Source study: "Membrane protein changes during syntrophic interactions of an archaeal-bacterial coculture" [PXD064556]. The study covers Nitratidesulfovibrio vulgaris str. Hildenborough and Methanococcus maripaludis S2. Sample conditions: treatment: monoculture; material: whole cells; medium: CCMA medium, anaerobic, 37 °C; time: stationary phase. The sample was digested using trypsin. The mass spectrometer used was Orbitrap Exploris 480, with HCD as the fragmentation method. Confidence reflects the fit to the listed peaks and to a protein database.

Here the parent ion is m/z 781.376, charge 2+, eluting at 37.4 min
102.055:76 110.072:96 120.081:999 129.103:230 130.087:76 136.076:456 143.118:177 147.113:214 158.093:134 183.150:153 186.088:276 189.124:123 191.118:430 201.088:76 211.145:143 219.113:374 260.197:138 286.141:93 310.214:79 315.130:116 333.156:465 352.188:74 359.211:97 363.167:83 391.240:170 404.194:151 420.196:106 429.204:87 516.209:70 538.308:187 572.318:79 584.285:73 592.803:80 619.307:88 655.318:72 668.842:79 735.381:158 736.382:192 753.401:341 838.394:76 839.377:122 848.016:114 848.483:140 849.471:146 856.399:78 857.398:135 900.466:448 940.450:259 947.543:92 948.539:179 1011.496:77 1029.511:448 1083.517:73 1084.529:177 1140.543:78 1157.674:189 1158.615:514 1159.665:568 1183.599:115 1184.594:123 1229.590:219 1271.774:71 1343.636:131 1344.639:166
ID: FANAEEFSQFMIK
Posterior probability: 0.99
Mods: none
Formula: C72H104N16O21S
Theoretical neutral mass: 1560.7283 Da
Intensity explained: 53%
Backbone bonds with an ion: 10 of 12
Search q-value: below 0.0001
From protein: LL-diaminopimelate aminotransferase (dapL, Q6LX26)
Position in protein: 350-362
Precursor neutral mass: 1560.737 Da
Peak labels: 102.06 imm(E), 120.08 imm(F), 129.10 y1-H2O, 130.09 y1-NH3, 147.11 y1, 158.09 internal AN-CO, 186.09 internal AN, 191.12 a2, 201.09 internal AE, 219.11 b2, 260.20 y2, 315.13 internal NAE, 333.16 b3, 363.17 internal FSQ, 391.24 y3, 404.19 b4, 516.21 b5-NH3, 538.31 y4, 735.38 y6-H2O, 753.40 y6, 900.47 y7, 1011.50 y8-H2O, 1029.51 y8, 1140.54 y9-H2O, 1229.59 y10, 1343.64 y11, 1344.64 y11 isotope
Apparently also in the isolation window: HFGEIANSINVPIVLYNVPSR, 3+, precursor 780.43. Ions: 572.32 y5, 584.29 b5, 655.32 b6, 856.40 b8, 1157.67 y10